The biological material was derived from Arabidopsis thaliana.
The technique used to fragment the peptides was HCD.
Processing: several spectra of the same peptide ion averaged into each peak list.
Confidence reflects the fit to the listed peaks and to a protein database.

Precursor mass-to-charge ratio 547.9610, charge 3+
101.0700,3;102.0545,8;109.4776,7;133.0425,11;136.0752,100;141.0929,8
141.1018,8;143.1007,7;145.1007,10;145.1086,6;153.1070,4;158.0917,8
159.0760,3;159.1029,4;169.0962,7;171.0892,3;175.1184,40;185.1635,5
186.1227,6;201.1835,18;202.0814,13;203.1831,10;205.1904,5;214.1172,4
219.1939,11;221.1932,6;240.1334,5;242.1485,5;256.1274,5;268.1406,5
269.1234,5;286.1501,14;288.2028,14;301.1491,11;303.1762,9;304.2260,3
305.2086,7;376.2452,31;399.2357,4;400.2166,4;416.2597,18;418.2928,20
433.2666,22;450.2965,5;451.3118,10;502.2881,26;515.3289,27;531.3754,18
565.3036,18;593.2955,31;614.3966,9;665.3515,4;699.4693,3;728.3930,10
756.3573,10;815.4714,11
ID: (+304.21)-AGC(+57.02)YASNVVIQR - 0.99
Mods: an iTRAQ 8-plex tag on the N-terminus and carbamidomethylation on C3; Theoretical neutral mass: 1640.8611 Da; Bonds covered: 10 of 11; Order taken from the database: S6-N7
Fragment assignments:
imm Q 101.0700
imm C(cam) 133.0425
imm Y 136.0752
y1-NH3 158.0917
int(AS) 159.0760
y1 175.1184
int(NV-CO) 186.1227
int(SN) 202.0814
int(NV) 214.1172
int(IQ) 242.1485
y2-NH3 286.1501
int(SNV) 301.1491
y2 303.1762
intact tag 305.2086
b1 376.2452
y3-NH3 399.2357
int(SNVV) 400.2166
y3 416.2597
b2 433.2666
y4 515.3289
a3 565.3036
b3 593.2955
y5 614.3966
b4 756.3573
y7 815.4714